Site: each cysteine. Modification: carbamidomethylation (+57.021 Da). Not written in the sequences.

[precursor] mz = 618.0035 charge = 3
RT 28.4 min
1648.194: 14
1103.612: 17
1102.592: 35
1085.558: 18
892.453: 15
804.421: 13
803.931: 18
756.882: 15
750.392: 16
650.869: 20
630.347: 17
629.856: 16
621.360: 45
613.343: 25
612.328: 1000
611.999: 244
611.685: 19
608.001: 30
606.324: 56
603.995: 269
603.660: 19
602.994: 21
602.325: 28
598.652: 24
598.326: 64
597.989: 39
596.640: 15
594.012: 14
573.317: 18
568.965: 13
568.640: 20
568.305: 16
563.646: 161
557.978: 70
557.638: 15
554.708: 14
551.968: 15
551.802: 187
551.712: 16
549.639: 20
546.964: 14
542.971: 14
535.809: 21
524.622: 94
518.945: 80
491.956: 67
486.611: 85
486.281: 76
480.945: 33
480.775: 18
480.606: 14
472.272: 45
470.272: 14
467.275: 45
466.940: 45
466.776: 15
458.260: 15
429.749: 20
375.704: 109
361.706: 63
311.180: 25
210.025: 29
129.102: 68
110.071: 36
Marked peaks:
y_7 892.453
y_9 1102.592
y_9++ 551.802
b_6 621.360
b_6++ 311.180
b_7 750.392
b_7++ 375.704
b_9++ 480.775
b_12++ 650.869
y_9-NH3 1085.558
prec-H2O+++ 611.999
prec-NH3+++ 612.328
ID: GGPPRREPLPSRRDVY
Reliability: 0.90
Calculated mass: 1850.9864 Da; Error: +1.2 ppm; Share of listed intensity explained: 46%; Cleavages seen: 4 of 15; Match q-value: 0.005; Neutral mass: 1850.989 Da; Residues whose order the peaks leave open: G1-R6, P8-L9, P10-R12, R13-Y16

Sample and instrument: The sample is from Homo sapiens. The sample: material: prefrontal cortex, sarkosyl-insoluble filament extract; clinical group: FTLD-TDP type C; extract: sarkosyl-insoluble, chymotrypsin digest; fraction: 4. Protein digestion was performed with chymotrypsin. Fragmentation: HCD; instrument: Q Exactive Plus.